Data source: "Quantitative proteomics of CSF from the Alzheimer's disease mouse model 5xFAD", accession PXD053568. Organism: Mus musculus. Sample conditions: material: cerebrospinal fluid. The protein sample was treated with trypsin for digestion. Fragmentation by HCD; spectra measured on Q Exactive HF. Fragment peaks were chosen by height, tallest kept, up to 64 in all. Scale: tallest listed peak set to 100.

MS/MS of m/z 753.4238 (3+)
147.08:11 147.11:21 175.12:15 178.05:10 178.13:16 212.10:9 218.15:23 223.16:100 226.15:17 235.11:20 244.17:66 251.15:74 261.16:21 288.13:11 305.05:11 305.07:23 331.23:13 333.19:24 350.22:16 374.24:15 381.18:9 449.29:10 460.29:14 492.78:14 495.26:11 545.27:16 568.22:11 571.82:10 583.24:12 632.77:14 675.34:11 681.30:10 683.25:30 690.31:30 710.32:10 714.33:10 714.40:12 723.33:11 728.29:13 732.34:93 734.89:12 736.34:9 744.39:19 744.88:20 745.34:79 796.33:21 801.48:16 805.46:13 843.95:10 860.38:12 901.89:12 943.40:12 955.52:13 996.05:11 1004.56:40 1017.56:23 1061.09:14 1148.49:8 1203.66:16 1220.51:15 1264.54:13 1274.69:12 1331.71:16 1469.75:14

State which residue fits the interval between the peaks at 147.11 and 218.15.
Between the peaks lies a gap of 71.04, matching alanine (A), for which the residue mass is 71.04.

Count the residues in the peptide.
It contains 21 residues.

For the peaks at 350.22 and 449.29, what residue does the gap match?
A difference of 99.07 is observed; it matches valine (V), residue mass 99.07.

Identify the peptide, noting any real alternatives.
HIVVILDHGASVTDTQLQIAK
Estimated probability: 99%

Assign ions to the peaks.
y1 (147.11), y2 (218.15), a2 (223.16), b2 (251.15), y3 (331.23), b3 (350.22), b4 (449.29), b9 2+ (492.78), b11 2+ (571.82), y14 2+ (734.89), y7 (801.48), b16 2+ (843.95), y19-NH3 2+ (996.05), y19 2+ (1004.56), y9 (1017.56), y20 2+ (1061.09), y11 (1203.66), y12 (1274.69), y13 (1331.71)

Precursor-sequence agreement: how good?
Against the calculated m/z of 753.4216, the error is +2.9 ppm.

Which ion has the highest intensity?
You are looking at a2 at m/z 223.16, which corresponds to the first 2 residues (HI), charge 1+, minus CO.